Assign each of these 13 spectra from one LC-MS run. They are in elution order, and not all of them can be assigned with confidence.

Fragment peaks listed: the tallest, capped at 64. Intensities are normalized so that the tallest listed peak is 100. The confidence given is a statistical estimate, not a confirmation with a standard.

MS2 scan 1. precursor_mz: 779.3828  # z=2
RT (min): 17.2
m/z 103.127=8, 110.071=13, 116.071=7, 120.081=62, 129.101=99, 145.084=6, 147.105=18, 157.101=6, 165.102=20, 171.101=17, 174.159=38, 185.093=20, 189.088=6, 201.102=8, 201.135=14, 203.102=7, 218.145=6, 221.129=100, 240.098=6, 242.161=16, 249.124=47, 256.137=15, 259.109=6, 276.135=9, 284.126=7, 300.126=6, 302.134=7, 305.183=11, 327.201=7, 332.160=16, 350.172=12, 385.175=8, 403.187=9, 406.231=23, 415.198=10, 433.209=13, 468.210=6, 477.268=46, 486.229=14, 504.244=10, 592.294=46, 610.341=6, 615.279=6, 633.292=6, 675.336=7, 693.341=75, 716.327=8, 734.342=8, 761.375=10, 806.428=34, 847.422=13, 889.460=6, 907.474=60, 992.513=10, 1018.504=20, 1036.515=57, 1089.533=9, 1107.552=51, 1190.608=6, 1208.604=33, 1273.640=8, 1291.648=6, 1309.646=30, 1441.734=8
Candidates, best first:
  TFTTAETITN[Deamidated]ATSAK (confidence 99%)
Fragment matches:
- 120.081: imm F
- 185.093: int(TT-H2O)
- 189.088: int(TS)
- 203.102: int(TT)
- 221.129: a2
- 249.124: b2
- 284.126: int(TAE-H2O)
- 302.134: int(TAE)
- 305.183: y3
- 332.160: b3-H2O
- 350.172: b3
- 406.231: y4
- 433.209: b4-H2O
- 477.268: y5
- 504.244: b5-H2O
- 592.294: y6
- 633.292: b6-H2O
- 675.336: y7-H2O
- 693.341: y7
- 734.342: b7-H2O
- 806.428: y8
- 847.422: b8-H2O
- 889.460: y9-H2O
- 907.474: y9
- 1018.504: y10-H2O
- 1036.515: y10
- 1107.552: y11
- 1208.604: y12
- 1291.648: y13-H2O
- 1309.646: y13

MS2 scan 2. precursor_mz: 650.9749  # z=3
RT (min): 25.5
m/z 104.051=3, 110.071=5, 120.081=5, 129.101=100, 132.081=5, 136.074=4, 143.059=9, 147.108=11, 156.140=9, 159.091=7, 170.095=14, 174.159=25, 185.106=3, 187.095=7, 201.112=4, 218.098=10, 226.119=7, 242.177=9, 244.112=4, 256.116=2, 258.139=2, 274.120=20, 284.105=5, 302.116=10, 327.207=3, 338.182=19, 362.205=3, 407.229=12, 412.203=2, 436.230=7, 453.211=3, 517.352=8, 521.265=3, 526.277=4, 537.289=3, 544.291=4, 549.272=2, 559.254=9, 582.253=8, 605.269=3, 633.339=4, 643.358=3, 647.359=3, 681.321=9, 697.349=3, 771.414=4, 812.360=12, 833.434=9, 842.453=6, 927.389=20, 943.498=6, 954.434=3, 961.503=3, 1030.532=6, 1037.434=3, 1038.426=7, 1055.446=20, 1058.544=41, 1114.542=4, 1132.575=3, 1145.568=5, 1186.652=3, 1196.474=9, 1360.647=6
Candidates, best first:
  DWSSLGGTDSTAQVHPYK picked at isotope +2 (confidence 99%)
Fragment matches:
- 110.071: imm H
- 129.101: y1-H2O
- 136.074: imm Y
- 159.091: imm W
- 274.120: a2
- 284.105: b2-H2O
- 302.116: b2
- 407.229: y3
- 526.277: y4-H2O
- 544.291: y4
- 643.358: y5
- 771.414: y6
- 842.453: y7
- 943.498: y8
- 1030.532: y9
- 1145.568: y10
- 1360.647: y13

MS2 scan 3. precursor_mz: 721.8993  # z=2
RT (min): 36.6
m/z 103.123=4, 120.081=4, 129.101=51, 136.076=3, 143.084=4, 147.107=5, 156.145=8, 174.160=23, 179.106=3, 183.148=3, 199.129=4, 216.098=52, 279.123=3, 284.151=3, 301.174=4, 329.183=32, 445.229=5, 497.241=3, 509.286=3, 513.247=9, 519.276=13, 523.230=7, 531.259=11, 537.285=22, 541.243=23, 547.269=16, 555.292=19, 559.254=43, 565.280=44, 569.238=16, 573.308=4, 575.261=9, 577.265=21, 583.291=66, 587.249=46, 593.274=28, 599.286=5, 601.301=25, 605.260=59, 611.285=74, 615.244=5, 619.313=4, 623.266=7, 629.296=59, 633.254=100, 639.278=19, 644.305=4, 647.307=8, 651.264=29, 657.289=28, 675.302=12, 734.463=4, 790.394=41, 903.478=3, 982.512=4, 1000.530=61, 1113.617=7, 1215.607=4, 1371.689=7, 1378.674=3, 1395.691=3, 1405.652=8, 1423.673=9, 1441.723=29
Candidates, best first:
  TNIIPIPSGSSVEK picked at isotope +1 (confidence 80%)
Fragment matches:
- 129.101: y1-H2O
- 216.098: b2
- 329.183: b3
- 445.229: y4-NH3
- 790.394: y8
- 903.478: y9
- 982.512: y10-H2O
- 1000.530: y10
- 1113.617: y11

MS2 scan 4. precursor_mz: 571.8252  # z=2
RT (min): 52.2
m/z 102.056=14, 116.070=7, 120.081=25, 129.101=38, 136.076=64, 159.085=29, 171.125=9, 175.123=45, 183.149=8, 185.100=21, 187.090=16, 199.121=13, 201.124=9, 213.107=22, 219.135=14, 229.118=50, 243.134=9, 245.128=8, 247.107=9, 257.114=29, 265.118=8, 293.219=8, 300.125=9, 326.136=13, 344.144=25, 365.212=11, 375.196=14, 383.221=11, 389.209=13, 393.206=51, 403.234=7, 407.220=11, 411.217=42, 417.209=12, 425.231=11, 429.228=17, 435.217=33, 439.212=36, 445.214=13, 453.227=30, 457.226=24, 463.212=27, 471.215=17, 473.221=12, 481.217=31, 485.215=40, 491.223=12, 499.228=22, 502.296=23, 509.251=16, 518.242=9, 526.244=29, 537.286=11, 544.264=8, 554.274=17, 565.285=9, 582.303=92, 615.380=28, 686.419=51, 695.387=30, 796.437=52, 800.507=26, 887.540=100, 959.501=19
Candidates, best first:
  [Delta:H(2)C(2)]-TESLALVIDR (confidence 90%)
Fragment matches:
- 229.118: a2
- 257.114: b2
- 326.136: b3-H2O
- 344.144: b3
- 403.234: y3
- 439.212: b4-H2O
- 457.226: b4
- 502.296: y4
- 615.380: y5
- 686.419: y6

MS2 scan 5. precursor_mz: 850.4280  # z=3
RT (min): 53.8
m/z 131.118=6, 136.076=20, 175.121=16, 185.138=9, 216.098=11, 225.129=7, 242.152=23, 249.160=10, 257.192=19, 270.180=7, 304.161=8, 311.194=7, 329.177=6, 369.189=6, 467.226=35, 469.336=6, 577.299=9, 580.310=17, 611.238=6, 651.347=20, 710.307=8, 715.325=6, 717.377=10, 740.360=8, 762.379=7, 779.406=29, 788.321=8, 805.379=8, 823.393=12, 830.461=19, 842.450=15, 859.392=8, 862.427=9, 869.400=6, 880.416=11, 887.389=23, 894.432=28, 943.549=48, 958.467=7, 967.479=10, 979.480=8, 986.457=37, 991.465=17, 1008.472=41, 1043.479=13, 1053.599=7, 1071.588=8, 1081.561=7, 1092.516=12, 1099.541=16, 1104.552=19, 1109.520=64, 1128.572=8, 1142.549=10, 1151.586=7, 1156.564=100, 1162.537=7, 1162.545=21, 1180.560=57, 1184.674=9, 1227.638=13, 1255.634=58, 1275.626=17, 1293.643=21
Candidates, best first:
  YIN[Deamidated]GHSDVVLGVLATNDQAIYER picked at isotope +1 (confidence 90%)
Fragment matches:
- 136.076: imm Y
- 175.121: y1
- 216.098: int(TN)
- 249.160: a2
- 270.180: int(VLG)
- 304.161: y2
- 467.226: y3
- 580.310: y4
- 651.347: y5
- 762.379: y6-NH3
- 779.406: y6
- 788.321: b7
- 859.392: a8
- 887.389: b8
- 894.432: y7
- 958.467: a9
- 986.457: b9
- 1008.472: y8
- 1099.541: b10
- 1109.520: y9
- 1128.572: a11
- 1156.564: b11
- 1162.545: y10-H2O
- 1180.560: y10
- 1227.638: a12
- 1255.634: b12
- 1275.626: y11-H2O
- 1293.643: y11

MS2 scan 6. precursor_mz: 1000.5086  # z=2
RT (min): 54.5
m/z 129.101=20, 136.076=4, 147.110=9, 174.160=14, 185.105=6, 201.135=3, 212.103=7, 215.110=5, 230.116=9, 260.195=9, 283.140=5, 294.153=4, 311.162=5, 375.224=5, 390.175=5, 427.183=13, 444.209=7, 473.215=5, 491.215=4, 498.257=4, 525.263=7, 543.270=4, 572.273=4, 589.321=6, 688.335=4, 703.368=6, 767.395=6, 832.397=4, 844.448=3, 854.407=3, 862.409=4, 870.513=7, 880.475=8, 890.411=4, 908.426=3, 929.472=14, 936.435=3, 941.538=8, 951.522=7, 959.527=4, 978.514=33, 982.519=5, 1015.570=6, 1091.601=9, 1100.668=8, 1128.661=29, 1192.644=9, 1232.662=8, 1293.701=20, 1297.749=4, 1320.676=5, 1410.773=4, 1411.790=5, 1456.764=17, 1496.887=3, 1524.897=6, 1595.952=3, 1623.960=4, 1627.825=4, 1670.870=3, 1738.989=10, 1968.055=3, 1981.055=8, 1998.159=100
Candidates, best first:
  QTVDVYTTLPYETVLEK picked at isotope +1 (confidence 90%)
Fragment matches:
- 129.101: y1-H2O
- 136.076: imm Y
- 147.110: y1
- 212.103: b2-H2O
- 230.116: b2
- 427.183: b4-NH3
- 444.209: b4
- 491.215: int(PYET)
- 525.263: b5-H2O
- 543.270: b5
- 688.335: b6-H2O
- 703.368: int(PYETVL)
- 890.411: b8-H2O
- 908.426: b8
- 978.514: y8
- 1091.601: y9
- 1192.644: y10
- 1293.701: y11
- 1456.764: y12
- 1670.870: y14

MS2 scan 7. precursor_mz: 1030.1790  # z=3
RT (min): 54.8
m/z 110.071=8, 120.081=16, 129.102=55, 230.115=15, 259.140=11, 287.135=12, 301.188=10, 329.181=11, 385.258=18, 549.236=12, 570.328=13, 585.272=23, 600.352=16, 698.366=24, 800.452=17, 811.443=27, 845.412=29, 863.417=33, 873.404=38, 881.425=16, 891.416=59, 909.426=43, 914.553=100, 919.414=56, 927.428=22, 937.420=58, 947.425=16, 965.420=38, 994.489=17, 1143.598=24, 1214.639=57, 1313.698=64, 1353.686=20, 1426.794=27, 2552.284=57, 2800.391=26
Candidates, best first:
  ASGAFTGENSVEQIKDVGAEWVILGHSER picked at isotope +2 (confidence 60%)
Fragment matches:
- 110.071: imm H
- 120.081: imm F
- 259.140: a4
- 287.135: b4
- 585.272: y5
- 698.366: y6
- 811.443: y7
- 1353.686: y12
- 2552.284: y23
- 2800.391: y25

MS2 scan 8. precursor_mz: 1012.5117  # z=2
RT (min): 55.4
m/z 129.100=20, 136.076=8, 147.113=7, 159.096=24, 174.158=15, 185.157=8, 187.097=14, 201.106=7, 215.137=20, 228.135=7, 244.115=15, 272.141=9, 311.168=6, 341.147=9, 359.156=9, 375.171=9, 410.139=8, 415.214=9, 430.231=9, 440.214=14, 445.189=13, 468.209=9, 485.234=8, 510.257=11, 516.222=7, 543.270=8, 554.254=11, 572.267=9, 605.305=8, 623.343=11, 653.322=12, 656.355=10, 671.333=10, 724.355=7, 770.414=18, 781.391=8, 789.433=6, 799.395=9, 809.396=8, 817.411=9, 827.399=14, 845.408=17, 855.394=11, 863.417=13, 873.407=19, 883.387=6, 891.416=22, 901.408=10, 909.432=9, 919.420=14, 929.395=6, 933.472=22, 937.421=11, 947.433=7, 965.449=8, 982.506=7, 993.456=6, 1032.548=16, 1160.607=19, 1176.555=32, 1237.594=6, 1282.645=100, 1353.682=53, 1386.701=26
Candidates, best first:
  SVDGVNVAPEVDSVLQHMK (confidence 90%)
Fragment matches:
- 147.113: y1
- 341.147: b4-H2O
- 359.156: b4
- 415.214: y3
- 440.214: b5-H2O
- 543.270: y4
- 554.254: b6-H2O
- 572.267: b6
- 653.322: b7-H2O
- 656.355: y5
- 671.333: b7
- 724.355: b8-H2O
- 1282.645: y11
- 1353.682: y12

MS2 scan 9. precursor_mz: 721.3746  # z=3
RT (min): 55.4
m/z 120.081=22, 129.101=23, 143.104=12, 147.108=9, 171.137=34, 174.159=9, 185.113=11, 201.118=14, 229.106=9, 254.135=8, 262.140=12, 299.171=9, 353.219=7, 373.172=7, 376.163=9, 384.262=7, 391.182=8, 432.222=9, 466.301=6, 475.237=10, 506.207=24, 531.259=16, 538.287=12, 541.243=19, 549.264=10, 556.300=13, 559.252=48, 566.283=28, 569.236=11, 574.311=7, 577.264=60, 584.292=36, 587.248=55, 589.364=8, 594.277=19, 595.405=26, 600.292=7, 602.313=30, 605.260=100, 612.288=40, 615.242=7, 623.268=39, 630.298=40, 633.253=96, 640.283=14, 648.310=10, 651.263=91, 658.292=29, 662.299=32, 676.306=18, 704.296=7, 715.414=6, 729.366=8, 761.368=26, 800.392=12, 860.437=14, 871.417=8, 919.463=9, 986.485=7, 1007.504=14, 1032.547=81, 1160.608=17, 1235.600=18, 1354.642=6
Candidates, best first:
  VVITAPSSTAPMFVVGVN[Deamidated]EDK (confidence 90%)
Fragment matches:
- 120.081: imm F
- 129.101: y1-H2O
- 262.140: y2
- 373.172: y3-H2O
- 391.182: y3
- 466.301: b5-H2O
- 506.207: y4
- 662.299: y6
- 761.368: y7
- 860.437: y8
- 1007.504: y9
- 1235.600: y11

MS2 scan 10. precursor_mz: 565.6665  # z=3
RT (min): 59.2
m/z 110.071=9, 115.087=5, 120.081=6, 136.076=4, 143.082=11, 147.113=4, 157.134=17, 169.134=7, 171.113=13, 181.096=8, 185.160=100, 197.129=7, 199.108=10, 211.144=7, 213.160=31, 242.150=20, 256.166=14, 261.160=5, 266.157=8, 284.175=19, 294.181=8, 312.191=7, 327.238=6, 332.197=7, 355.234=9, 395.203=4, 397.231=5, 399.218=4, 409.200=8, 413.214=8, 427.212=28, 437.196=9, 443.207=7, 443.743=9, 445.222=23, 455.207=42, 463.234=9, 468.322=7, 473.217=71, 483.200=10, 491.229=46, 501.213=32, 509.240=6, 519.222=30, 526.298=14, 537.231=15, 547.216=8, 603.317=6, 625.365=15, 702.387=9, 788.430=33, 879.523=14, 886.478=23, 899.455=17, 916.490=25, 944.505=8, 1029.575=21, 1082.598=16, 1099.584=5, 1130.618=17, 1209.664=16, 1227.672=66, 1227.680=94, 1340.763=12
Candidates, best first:
  IVAALPTIQYVLEHK (confidence 99%)
Fragment matches:
- 110.071: imm H
- 136.076: imm Y
- 147.113: y1
- 213.160: b2
- 242.150: int(VAA)
- 256.166: int(AAL)
- 284.175: y2
- 294.181: int(LPT-H2O)
- 312.191: int(LPT)
- 327.238: a4
- 355.234: b4
- 395.203: y3-H2O
- 413.214: y3
- 468.322: b5
- 526.298: y4
- 603.317: int(PTIQY)
- 625.365: y5
- 702.387: int(PTIQYV)
- 788.430: y6
- 899.455: y7-NH3
- 916.490: y7
- 1029.575: y8
- 1130.618: y9
- 1209.664: y10-H2O
- 1227.672: y10
- 1340.763: y11

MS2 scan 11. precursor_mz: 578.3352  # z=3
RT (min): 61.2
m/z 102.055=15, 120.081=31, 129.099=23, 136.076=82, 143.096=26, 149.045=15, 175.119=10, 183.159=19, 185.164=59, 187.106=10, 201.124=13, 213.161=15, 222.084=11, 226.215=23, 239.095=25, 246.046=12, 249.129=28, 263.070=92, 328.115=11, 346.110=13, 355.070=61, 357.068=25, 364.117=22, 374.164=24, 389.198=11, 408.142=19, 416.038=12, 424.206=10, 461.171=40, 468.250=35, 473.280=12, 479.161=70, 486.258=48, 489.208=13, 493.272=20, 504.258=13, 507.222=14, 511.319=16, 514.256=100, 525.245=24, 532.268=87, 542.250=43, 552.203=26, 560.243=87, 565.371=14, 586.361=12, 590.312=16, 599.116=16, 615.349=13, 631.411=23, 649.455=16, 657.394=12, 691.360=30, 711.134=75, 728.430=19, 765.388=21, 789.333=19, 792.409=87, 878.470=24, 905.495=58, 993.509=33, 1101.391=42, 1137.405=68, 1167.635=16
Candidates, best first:
  LVAAPLYVITTQSLDK picked at isotope +1 (confidence 90%)
Fragment matches:
- 136.076: imm Y
- 185.164: a2
- 213.161: b2
- 565.371: b6
- 590.312: y5
- 691.360: y6
- 728.430: b7
- 792.409: y7
- 905.495: y8
- 1167.635: y10

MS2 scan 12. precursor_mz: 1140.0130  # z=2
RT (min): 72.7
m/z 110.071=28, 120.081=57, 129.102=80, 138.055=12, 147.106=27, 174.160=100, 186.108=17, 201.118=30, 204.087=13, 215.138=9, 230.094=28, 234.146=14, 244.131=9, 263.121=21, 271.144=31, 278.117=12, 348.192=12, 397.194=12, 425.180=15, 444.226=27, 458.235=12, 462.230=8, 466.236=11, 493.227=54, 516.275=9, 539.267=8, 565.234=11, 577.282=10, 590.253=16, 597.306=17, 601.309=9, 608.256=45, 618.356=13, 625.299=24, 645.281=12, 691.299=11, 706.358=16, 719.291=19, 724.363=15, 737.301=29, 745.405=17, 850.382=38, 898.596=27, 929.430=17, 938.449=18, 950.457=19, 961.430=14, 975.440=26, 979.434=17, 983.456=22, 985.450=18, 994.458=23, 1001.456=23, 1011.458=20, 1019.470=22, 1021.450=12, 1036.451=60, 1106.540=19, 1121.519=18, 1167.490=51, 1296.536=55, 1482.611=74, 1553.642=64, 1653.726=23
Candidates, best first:
  SLFGGYVAWEMGELEDGSDSK picked at isotope +2 (confidence 99%)
Fragment matches:
- 120.081: imm F
- 129.102: y1-H2O
- 234.146: y2
- 278.117: int(GGY)
- 348.192: b3
- 425.180: int(FGGY)
- 444.226: b5-H2O
- 462.230: b5
- 493.227: y5
- 590.253: y6-H2O
- 597.306: a6
- 608.256: y6
- 625.299: b6
- 706.358: b7-H2O
- 719.291: y7-H2O
- 724.363: b7
- 737.301: y7
- 850.382: y8
- 961.430: y9-H2O
- 979.434: y9
- 1036.451: y10
- 1167.490: y11
- 1296.536: y12
- 1482.611: y13
- 1553.642: y14

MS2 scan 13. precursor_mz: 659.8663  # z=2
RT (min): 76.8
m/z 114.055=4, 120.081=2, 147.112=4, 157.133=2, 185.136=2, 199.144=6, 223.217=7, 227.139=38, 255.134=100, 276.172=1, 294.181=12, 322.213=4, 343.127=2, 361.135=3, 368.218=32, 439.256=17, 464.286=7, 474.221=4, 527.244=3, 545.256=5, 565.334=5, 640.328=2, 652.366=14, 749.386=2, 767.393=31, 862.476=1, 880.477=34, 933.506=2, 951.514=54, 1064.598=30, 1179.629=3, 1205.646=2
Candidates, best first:
  [Delta:H(2)C(2)]-IDIAIDSTGIFK (confidence 85%)
Fragment matches:
- 120.081: imm F
- 147.112: y1
- 227.139: a2
- 255.134: b2
- 276.172: y2-H2O
- 294.181: y2
- 361.135: int(DSTG)
- 368.218: b3
- 439.256: b4
- 464.286: y4
- 565.334: y5
- 652.366: y6
- 749.386: y7-H2O
- 767.393: y7
- 880.477: y8
- 933.506: y9-H2O
- 951.514: y9
- 1064.598: y10
- 1179.629: y11

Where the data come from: Digested with trypsin.